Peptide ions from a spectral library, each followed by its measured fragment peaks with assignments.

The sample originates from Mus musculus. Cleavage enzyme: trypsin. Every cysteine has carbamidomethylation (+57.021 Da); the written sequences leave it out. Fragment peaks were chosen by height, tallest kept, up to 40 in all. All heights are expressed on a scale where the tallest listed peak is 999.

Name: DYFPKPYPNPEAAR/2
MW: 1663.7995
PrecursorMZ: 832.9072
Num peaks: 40
110.072 149
120.081 214 Imm-F
129.102 423
130.086 49
147.113 115
166.061 179
175.119 51 y1
226.155 693 internal-PK
233.129 51
251.102 224 a2
260.197 120
279.097 235 b2
373.223 51 internal-FPK
373.280 50
381.150 56
409.147 132
507.756 66 y9++
538.191 90
543.286 49 y5
571.802 86 y10++
583.416 53
620.326 171 y11++
640.436 96
693.854 49 y12++
694.361 61 y12++ isotope
754.384 226 y7
823.912 143
854.559 60
1014.499 999 y9
1025.393 58
1026.598 83
1064.404 51
1081.417 55
1082.418 82
1127.650 116
1142.594 82 y10
1239.649 266 y11
1256.695 70
1292.568 60
1385.728 52
Posterior probability: 99%

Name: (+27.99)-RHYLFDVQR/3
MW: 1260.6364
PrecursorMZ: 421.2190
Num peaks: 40
110.072 45 Imm-H
120.081 867 Imm-F
136.076 999 Imm-Y
143.118 110
147.587 54
161.585 72 b2++
167.092 46
175.119 282 y1
185.104 121 b1
187.107 51
229.119 99
233.164 44
243.116 203 b3++
244.166 71
249.159 58
263.100 70 internal-FD
268.139 57
269.124 57
285.661 349
286.151 165 y2-NH3
294.167 151 a2
299.657 75 b4++
303.177 168 y2
305.134 73 b2-NH3
322.162 736 b2
341.220 59
385.220 46 y3-NH3
402.246 653 y3
430.707 65 b6++
441.235 65
457.231 217 a3
467.215 95 b3-H2O
485.225 886 b3
500.249 45 y4-NH3
517.273 832 y4
570.313 167 a4
598.308 417 b4
664.341 824 y5
777.432 103 y6
860.398 67 b6
Posterior probability: 90%